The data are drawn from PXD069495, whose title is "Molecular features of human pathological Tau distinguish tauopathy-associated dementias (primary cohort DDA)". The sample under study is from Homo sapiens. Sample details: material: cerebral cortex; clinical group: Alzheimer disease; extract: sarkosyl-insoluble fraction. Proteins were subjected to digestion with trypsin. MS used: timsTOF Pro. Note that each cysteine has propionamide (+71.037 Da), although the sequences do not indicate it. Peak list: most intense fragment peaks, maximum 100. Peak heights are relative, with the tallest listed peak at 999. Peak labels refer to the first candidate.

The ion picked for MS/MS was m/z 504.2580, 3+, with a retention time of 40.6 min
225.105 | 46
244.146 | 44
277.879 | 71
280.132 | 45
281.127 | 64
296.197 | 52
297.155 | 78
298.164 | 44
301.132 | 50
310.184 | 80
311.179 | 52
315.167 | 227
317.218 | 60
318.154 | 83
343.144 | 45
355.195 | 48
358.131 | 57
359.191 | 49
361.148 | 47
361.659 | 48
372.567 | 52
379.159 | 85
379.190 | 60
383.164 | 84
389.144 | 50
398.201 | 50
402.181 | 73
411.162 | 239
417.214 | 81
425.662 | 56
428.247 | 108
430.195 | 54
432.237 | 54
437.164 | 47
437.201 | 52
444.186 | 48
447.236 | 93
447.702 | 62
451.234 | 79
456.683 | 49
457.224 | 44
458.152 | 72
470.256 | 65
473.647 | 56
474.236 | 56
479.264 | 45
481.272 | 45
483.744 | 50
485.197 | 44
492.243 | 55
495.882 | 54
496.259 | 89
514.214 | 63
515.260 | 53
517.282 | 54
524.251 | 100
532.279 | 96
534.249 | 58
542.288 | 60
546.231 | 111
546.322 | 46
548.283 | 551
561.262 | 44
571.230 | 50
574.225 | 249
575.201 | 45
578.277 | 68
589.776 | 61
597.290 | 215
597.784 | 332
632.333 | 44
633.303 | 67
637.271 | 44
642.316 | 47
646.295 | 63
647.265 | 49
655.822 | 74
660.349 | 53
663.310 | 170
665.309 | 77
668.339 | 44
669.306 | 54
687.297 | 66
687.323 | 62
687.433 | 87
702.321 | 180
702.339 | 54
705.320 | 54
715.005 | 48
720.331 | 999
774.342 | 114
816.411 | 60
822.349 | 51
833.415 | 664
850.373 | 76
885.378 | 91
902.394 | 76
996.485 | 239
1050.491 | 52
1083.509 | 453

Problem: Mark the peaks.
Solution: y3 +HYK at 447.236, y4 +T at 548.283, y5 +D at 663.310, y6 +G at 720.331, y7 +L at 833.415, y7(2+) at 417.214, y8 +Y at 996.485, y9 +S at 1083.509, y11(2+) +VQ at 655.822, b4 at 428.247, y6-18 at 702.321, int. VQS-18 at 297.155, int. VQS at 315.167, int. QSY-18 at 361.148, int. QSY at 379.159, int. GDTH at 411.162, int. QSYL at 492.243

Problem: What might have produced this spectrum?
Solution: TVVQSYLGDTHYK, 0.99